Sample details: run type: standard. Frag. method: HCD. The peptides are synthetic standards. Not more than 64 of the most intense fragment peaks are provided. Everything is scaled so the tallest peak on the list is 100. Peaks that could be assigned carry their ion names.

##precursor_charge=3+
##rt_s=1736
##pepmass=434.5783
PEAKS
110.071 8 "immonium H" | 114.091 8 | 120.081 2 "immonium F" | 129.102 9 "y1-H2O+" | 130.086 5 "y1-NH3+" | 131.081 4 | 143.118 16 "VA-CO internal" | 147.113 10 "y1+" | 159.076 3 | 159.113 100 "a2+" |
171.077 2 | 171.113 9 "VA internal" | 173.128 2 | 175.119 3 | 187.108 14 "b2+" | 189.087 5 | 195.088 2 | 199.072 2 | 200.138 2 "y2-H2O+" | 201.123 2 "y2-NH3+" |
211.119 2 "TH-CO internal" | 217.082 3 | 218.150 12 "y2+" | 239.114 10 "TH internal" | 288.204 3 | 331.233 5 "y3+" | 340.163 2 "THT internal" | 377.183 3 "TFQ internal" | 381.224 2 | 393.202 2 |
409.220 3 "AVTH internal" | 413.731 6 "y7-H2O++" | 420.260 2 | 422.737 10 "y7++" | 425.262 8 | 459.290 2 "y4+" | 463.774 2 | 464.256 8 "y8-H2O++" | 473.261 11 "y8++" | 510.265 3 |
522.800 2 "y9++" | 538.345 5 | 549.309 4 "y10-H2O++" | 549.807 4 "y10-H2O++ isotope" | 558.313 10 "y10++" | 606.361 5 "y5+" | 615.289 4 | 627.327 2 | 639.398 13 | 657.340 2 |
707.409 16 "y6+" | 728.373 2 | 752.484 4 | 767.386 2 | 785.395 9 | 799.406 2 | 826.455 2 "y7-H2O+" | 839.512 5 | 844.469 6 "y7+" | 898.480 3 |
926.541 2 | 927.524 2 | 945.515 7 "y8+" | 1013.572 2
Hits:
  SVAVTHTFQIAK (confident)
Calculated monoisotopic mass: 1300.7139 Da
Error: -0.7 ppm
Explained intensity: 73%
Cleavages seen: 10 of 11
Observed mass: 1300.713 Da